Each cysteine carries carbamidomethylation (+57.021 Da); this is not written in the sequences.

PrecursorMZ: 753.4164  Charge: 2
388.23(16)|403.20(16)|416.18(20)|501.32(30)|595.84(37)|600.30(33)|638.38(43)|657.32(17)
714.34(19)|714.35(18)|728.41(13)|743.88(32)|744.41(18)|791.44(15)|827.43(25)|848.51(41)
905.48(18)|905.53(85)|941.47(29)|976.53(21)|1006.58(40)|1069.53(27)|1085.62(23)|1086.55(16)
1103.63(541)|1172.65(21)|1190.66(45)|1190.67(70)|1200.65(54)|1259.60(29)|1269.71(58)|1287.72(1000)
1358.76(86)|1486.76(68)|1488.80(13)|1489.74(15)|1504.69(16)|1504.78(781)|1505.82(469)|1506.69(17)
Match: FAPSPTGPLHLGGVR
Match confidence: confident
Modified residues: none | Formula: C69H108N20O18 | Calculated mass: 1504.8150 Da | Precursor error: +2.1 ppm | Explained intensity: 65% | Bond coverage: 10 of 14 | Protein match: Glutamate--tRNA ligase (gltX, A0A3M7TM37) | Neutral mass: 1504.818 Da
Peak labels: [(388.23, "y4"), (403.20, "b4"), (501.32, "y5"), (595.84, "y12^2+"), (638.38, "y6"), (744.41, "precursor-H2O^2+"), (848.51, "y8"), (905.53, "y9"), (1006.58, "y10"), (1085.62, "y11-H2O"), (1103.63, "y11"), (1172.65, "y12-H2O"), (1190.66, "y12"), (1269.71, "y13-H2O"), (1287.72, "y13"), (1358.76, "y14"), (1505.82, "precursor")]

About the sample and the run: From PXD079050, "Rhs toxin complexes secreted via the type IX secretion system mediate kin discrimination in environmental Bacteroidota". The sample was taken from Chryseobacterium nematophagum. Recorded for this sample: material: culture supernatant (secreted proteins); time: overnight culture; extract: TCA precipitation. The protease used was trypsin. MS used: timsTOF HT.